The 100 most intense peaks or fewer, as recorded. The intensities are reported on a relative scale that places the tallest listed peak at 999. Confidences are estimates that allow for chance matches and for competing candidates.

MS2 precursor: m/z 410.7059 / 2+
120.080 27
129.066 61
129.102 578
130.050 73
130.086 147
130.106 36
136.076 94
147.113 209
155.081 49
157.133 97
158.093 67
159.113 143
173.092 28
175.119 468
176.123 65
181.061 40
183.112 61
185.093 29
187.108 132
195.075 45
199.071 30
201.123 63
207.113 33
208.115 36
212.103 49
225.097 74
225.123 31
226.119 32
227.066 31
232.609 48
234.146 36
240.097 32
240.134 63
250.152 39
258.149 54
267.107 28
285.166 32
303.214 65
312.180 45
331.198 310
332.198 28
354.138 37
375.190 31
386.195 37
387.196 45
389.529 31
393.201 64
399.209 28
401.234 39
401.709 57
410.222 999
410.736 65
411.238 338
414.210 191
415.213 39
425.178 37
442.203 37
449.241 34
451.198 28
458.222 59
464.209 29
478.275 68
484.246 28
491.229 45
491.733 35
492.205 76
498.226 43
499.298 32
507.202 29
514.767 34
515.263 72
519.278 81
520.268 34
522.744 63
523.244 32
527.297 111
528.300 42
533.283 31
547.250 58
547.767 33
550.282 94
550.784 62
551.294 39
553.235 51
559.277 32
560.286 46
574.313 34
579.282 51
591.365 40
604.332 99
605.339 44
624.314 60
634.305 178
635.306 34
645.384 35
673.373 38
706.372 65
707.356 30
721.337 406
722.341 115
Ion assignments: y1 at 147.113; y2 at 234.146; y3 at 331.198; y5 at 519.278; y6 at 634.305; y7 at 721.337; b2 at 187.108; y1-H2O at 129.102; y1-NH3 at 130.086; y4-NH3²⁺ at 208.115; a2 at 159.113; y1-H2O iso1 at 130.106; y3 iso1 at 332.198; y6 iso1 at 635.306; y7 iso1 at 722.341
Putative peptide: VSDSTPSK [near certain]
Modifications: none; Molecular formula: C33H57N9O15; Monoisotopic mass: 819.3974 Da; Matched intensity: 30%; Cleavages seen: 6 of 7; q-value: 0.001; Measured neutral mass: 819.397 Da

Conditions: Single run from the rat cardiomyoblast cell line H9c2, labelled GA. The sample: strain: H9c2. Protease for the digest: trypsin. The spectra were recorded with HCD fragmentation.